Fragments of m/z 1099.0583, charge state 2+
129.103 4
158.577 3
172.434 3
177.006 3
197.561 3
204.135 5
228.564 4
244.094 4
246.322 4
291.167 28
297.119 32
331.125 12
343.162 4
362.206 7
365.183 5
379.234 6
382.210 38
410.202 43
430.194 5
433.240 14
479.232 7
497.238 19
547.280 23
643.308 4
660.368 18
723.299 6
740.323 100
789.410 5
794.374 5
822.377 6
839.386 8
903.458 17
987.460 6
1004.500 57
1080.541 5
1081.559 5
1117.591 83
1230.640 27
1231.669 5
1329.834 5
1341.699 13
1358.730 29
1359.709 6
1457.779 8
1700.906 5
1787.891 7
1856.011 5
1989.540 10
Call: (pyro)-QANISNEVQILTNELNAASGK
Assignment confidence: very strong, 99%
PTMs: cyclisation to pyroglutamate on the N-terminus
Theoretical neutral mass: 2196.1022 Da
Precursor error: -0.1 ppm
Intensity explained: 86%
Residues whose order the peaks leave open: Q1-N3, N6-E7, Q9-I10, G20-K21
Ions assigned:
129.103 4 y1-H2O
158.577 3 n/a
172.434 3 n/a
177.006 3 n/a
197.561 3 n/a
204.135 5 y2
228.564 4 n/a
244.094 4 NE internal
246.322 4 n/a
291.167 28 y3
297.119 32 b3
331.125 12 SNE internal
343.162 4 NEV internal
362.206 7 y4
365.183 5 n/a
379.234 6 n/a
382.210 38 a4
410.202 43 b4
430.194 5 SNEV internal
433.240 14 y5
479.232 7 b5-H2O
497.238 19 b5
547.280 23 y6
643.308 4 n/a
660.368 18 y7
723.299 6 b7-NH3
740.323 100 b7
789.410 5 y8
794.374 5 n/a
822.377 6 b8-NH3
839.386 8 b8
903.458 17 y9
987.460 6 y10-NH3
1004.500 57 y10
1080.541 5 b10
1081.559 5 n/a
1117.591 83 y11
1230.640 27 n/a
1231.669 5 n/a
1329.834 5 n/a
1341.699 13 y13-NH3
1358.730 29 y13
1359.709 6 n/a
1457.779 8 y14
1700.906 5 y16
1787.891 7 y17
1856.011 5 n/a
1989.540 10 n/a

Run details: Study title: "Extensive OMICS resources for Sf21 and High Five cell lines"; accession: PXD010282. The study's record names Spodoptera frugiperda and Trichoplusia ni. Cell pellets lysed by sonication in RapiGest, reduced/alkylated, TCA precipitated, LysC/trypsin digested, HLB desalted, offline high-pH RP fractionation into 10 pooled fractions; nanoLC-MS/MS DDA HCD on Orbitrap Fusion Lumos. Sample details: strain: High Five; material: cells; extract: tryptic peptides, high pH reversed-phase prefractionated; method: MaxQuant Andromeda peak list, HCD FTMS. The digesting enzyme was trypsin. Where isotope peaks gave a fragment's charge, it was converted to its singly charged m/z.